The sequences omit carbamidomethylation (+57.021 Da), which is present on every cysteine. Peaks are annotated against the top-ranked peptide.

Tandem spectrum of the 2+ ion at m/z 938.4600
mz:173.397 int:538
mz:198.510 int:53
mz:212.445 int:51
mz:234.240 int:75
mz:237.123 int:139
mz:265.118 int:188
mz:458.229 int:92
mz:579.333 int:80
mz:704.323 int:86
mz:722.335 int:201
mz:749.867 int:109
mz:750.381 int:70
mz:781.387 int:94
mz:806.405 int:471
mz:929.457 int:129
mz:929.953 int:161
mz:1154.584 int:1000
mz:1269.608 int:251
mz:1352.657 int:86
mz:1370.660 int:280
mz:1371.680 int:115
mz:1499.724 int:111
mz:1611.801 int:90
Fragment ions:
a2 237.12
b2 265.12
y4 579.33
b6-H2O 704.32
b6 722.34
y12(2+) 749.87
y6 781.39
y13(2+) 806.41
parent-H2O(2+) 929.46
parent-NH3(2+) 929.95
y9 1154.58
y10 1269.61
y11-H2O 1352.66
y11 1370.66
y13 1611.80
Best match: TYLQTDPLYSDRFEK
Probability: 99%
Mods: none; Chemical formula: C85H126N20O28; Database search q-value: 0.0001; Residues whose order the peaks leave open: T1-Y2, P7-Y9, S10-D11, R12-K15

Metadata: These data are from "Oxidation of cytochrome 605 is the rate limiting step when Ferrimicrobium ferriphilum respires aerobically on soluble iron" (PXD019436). In terms of species, the sample is from Ferrimicrobium acidiphilum DSM 19497. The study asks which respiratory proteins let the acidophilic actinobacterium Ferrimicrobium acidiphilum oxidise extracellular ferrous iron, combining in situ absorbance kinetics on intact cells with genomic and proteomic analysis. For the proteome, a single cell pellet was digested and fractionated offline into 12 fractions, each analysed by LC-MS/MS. Recorded for this sample: run type: fraction series; strain: DSM 19497; material: cells; fraction: basic reverse phase fraction 08. The peptides come from proteins digested with trypsin. Which instrument and fragmentation? Orbitrap Fusion and HCD.